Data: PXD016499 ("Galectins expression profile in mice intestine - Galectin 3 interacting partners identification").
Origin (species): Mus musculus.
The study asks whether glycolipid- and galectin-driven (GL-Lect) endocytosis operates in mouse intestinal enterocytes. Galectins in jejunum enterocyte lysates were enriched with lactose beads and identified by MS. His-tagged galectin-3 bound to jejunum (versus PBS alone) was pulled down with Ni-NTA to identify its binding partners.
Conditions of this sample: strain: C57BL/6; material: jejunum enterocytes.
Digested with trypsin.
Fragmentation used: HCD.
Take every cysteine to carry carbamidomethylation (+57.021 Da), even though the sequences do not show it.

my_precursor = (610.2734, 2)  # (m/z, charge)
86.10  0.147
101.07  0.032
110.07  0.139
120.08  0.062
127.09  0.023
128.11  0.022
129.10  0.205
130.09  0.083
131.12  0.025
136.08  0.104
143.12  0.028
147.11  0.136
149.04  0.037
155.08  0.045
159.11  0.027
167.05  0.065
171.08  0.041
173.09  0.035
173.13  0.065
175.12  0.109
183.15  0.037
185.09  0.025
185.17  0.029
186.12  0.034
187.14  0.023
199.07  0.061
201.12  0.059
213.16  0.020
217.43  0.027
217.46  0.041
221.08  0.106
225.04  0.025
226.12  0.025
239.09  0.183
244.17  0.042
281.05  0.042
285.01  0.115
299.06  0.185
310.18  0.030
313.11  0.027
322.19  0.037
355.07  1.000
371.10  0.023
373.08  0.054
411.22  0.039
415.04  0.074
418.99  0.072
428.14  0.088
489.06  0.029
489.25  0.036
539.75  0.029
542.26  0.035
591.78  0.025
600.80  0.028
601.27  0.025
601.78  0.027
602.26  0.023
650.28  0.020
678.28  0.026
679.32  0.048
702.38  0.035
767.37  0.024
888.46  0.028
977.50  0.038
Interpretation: (+26)-DGNDLHMTYK
Chance of being right: 90%
Modified residues: an acetaldehyde adduct on the N-terminus | Calculated mass: 1218.5339 Da | Precursor mass error: -1.4 ppm | Matched intensity: 28% | Backbone bonds with an ion: 9 of 9 | Source protein: DnaJ homolog subfamily A member 2 (Dnaja2, Q9QYJ0) | Position in protein: 263-272 | Organism: Mus musculus | Precursor neutral mass: 1218.532 Da | Order not shown by the fragments: none
Fragment ions: 129.10 y1-18, 86.10 Imm-L/I, 110.07 Imm-H, 147.11 y1, 136.08 Imm-Y, 428.14 b4, 130.09 y1-17, 199.07 b2, 679.32 y5, 171.08 a2, 411.22 y3, 542.26 y4, 310.18 y2, 539.75 y9^2, 313.11 b3, 678.28 b6, 601.27 prec-18^2